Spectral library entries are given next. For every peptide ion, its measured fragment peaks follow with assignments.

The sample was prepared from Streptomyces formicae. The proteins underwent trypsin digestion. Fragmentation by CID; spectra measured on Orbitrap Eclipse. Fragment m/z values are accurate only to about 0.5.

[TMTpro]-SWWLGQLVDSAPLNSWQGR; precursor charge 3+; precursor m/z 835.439
451.30	32	?
479.38	16	y8 2+
531.74	7	b6 2+
538.41	36	?
588.34	26	?
588.88	24	?
633.33	7	y5
637.89	36	b8 2+
638.47	47	?
639.41	100	?
640.36	10	?
648.90	10	?
695.30	7	b9 2+
695.96	9	?
713.47	17	?
713.94	8	?
730.40	10	?
738.39	13	?
738.87	16	b10 2+
739.49	23	?
747.42	8	y6
762.89	17	?
763.38	8	?
764.36	11	b3
765.38	37	b11-H2O 2+
765.92	58	?
766.50	15	?
774.96	8	?
820.38	9	?
823.71	11	?
824.20	10	?
866.58	9	?
877.47	16	b4
884.50	31	?
885.11	25	?
920.11	9	?
925.06	13	?
925.51	9	?
934.05	85	?
934.52	65	b5
957.51	77	y8
958.48	61	?
959.51	15	?
975.59	16	?
976.11	6	?
980.52	10	?
981.54	19	?
984.57	41	?
985.08	26	?
1010.52	6	y9-H2O
1018.99	21	?
1019.67	9	?
1028.06	25	?
1028.61	35	y9
1029.56	7	y9 isotope
1062.62	8	b6
1063.65	8	?
1064.46	8	?
1080.55	7	?
1209.71	8	?
1230.56	10	y11
1231.60	7	y11 isotope
1547.81	8	b11
1548.84	8	b11 isotope
Probability: 0.99

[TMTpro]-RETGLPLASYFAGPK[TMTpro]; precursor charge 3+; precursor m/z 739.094
431.23	3	b5 2+
451.27	12	y1
465.24	20	?
465.80	4	?
521.72	9	?
522.25	6	?
536.29	5	b7 2+
548.39	45	y2
549.35	4	y2 isotope
557.26	11	?
571.86	14	b8 2+
572.39	3	?
592.80	5	?
605.43	61	y3
606.44	17	y3 isotope
615.30	15	b9 2+
615.79	5	?
639.24	4	?
657.37	6	?
674.33	6	?
675.76	7	?
676.43	42	y4
677.39	10	y4 isotope
678.35	4	?
682.81	6	?
683.39	4	?
687.89	16	b10-H2O 2+
688.34	8	?
689.42	4	?
689.87	36	?
696.89	35	b10 2+
697.44	15	?
704.36	6	?
712.66	7	?
714.81	6	?
721.37	3	?
756.46	7	?
770.60	100	b11 2+
787.45	3	?
805.93	82	b12 2+
806.44	51	?
823.51	21	y5
824.44	3	y5 isotope
833.89	3	?
834.46	53	b13 2+
834.99	33	?
861.42	5	b5
902.42	4	?
986.54	4	y6
1028.04	9	?
1028.57	8	?
1029.53	12	?
1030.04	8	?
1030.56	10	?
1031.03	11	?
1031.56	8	?
1073.53	4	y7
1102.56	6	?
1142.70	6	b8
1173.58	5	?
1174.53	3	?
1229.61	4	b9
1241.63	4	?
1392.77	5	b10
Probability: 0.99

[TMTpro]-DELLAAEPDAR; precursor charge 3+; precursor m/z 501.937
165.98	4	?
227.13	5	?
253.13	11	?
254.07	5	?
272.09	5	?
274.18	10	?
288.15	4	?
321.18	6	?
342.16	12	?
365.16	21	y7 2+
385.10	5	?
387.11	4	?
388.13	47	?
388.70	10	?
396.70	50	?
397.21	14	?
419.22	23	?
421.70	9	y8 2+
423.74	94	b5 2+
424.25	21	?
427.18	17	?
436.20	29	?
445.15	9	?
449.26	8	?
457.22	9	?
458.25	100	y4
459.24	100	b6 2+
459.81	22	?
466.22	73	?
466.86	33	?
469.20	8	?
474.22	8	?
484.12	100	?
485.17	23	?
492.78	79	?
493.31	61	?
519.80	20	?
522.34	9	?
523.13	4	?
523.80	43	b7 2+
524.34	12	?
587.28	37	y5
588.31	9	y5 isotope
621.34	4	?
658.30	39	y6
659.05	5	?
659.42	5	?
661.40	19	?
662.37	29	b3
663.35	5	b3 isotope
729.33	20	y7
730.27	5	y7 isotope
749.41	5	?
750.35	19	?
775.50	21	b4
792.43	8	?
837.47	13	?
846.45	12	b5
847.47	5	b5 isotope
860.38	4	?
871.45	6	?
887.56	7	?
931.44	14	?
932.44	9	?
Probability: 0.99

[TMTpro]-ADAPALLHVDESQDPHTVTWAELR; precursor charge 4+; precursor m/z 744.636
235.08	5	?
288.21	4	y2
451.29	3	?
491.34	4	b2
547.31	6	?
547.80	4	?
556.77	2	?
561.84	4	?
562.40	2	b3
596.29	27	?
596.83	18	b9 2+
597.42	3	?
605.49	86	y10 2+
645.41	2	?
654.32	2	?
667.97	3	?
668.78	2	?
674.24	6	?
684.42	3	?
691.95	2	?
695.33	3	?
701.27	3	?
708.90	2	?
709.54	8	?
709.97	3	?
716.60	2	?
717.86	2	?
718.20	3	?
718.57	4	?
719.05	5	?
723.15	3	?
723.48	3	?
726.37	3	?
726.83	3	?
727.40	2	?
728.69	2	?
730.43	6	b5
732.74	3	?
735.30	3	?
735.87	4	?
775.44	5	y6
810.87	4	?
811.32	4	?
829.39	2	?
843.44	5	b6
874.42	4	y7
883.40	6	?
883.93	100	b14 2+
884.54	60	?
891.06	2	?
892.44	5	y15 2+
892.89	4	?
896.65	4	?
897.02	5	?
897.38	2	?
941.90	5	?
942.49	3	?
956.54	7	b7
957.51	6	?
958.47	2	?
975.56	10	y8
976.47	4	y8 isotope
1010.47	5	y17 2+
1010.97	3	?
Probability: 0.99